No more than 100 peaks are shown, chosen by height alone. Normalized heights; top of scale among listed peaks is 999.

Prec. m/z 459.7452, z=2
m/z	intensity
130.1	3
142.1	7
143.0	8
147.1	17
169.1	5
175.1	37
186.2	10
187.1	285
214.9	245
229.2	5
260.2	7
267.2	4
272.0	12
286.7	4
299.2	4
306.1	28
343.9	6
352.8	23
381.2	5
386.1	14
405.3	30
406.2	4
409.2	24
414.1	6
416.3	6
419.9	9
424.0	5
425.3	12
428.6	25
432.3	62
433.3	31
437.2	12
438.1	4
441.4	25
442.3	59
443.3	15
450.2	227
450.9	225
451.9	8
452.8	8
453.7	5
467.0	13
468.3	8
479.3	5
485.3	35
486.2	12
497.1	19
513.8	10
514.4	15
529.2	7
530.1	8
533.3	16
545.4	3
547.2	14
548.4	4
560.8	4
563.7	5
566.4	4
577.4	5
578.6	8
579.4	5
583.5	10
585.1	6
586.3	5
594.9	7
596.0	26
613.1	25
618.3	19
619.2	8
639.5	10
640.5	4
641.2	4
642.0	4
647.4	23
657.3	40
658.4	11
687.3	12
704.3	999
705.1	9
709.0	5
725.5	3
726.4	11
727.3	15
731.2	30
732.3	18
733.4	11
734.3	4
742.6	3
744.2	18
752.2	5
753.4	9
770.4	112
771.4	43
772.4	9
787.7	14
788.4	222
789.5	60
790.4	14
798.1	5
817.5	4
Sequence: TIGNQVMR
Reliability: 0.99
Formula: C37H67N13O12S | Calculated mass: 917.4753 Da | Cleavages seen: 6 of 7 | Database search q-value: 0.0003 | Protein: alpha-L-fucosidase (Amuc_0392, B2UNB9) | Residues: 458-465 | Measured neutral mass: 917.476 Da | Order not fixed by the main ion series: N4-Q5
Ions assigned: 175.1 y1, 187.1 a2, 214.9 b2, 306.1 y2, 352.8 y6²⁺, 405.3 y3, 406.2 y3 iso1, 409.2 y7²⁺, 613.1 b6, 647.4 y5, 704.3 y6, 705.1 y6 iso1

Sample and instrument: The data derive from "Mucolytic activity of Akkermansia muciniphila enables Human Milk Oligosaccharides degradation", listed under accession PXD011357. Sample: Akkermansia muciniphila ATCC BAA-835. Experimental condition: strain: Muc T (ATCC BAA-835); material: cells; genotype: wild type; medium: basal medium with 0.5% purified mucin; time: 15 h. Proteolysis: trypsin. Acquisition: CID on LTQ Orbitrap. Fragment m/z values are accurate only to about 0.5.